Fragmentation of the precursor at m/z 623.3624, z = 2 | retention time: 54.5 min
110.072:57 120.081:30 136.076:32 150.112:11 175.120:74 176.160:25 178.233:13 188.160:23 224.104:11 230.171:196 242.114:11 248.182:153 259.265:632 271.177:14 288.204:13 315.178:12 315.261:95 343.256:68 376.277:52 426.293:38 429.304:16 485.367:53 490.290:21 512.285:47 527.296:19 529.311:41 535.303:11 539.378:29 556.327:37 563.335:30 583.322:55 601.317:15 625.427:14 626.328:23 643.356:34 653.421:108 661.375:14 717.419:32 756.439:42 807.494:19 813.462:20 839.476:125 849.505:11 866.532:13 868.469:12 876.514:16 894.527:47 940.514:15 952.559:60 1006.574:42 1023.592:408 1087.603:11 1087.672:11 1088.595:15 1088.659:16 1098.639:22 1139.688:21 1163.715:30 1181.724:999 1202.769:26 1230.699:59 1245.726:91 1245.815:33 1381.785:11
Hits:
  [TMT6plex]-LM[Oxidation]INPGSIR (fairly confident, 90%)
Elemental formula: C51[13C]4H97N14[15N]O15S
Observed mass: 1244.710 Da
Matched peaks:
230.171  cleaved tag
839.476  y8-CH4SO
653.421  b4-CH4SO
315.261  a1
1245.726  precursor
175.120  y1
343.256  b1
512.285  y5-NH3
894.527  b7-CH4SO
756.439  y7
529.311  y5
426.293  b2-CH4SO
643.356  y6
717.419  b4
539.378  b3-CH4SO
626.328  y6-NH3
490.290  b2
807.494  b6-CH4SO
940.514  b7-H2O
271.177  y2-NH3
288.204  y2

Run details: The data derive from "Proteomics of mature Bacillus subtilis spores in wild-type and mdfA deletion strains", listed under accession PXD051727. Sampled organism(s): Bacillus subtilis PY79. Sample details: strain: PY79; material: mature spores; extract: high pH reversed-phase peptide fraction; fraction: 7. Peptides were generated by digestion with trypsin. Instrument: Orbitrap Fusion.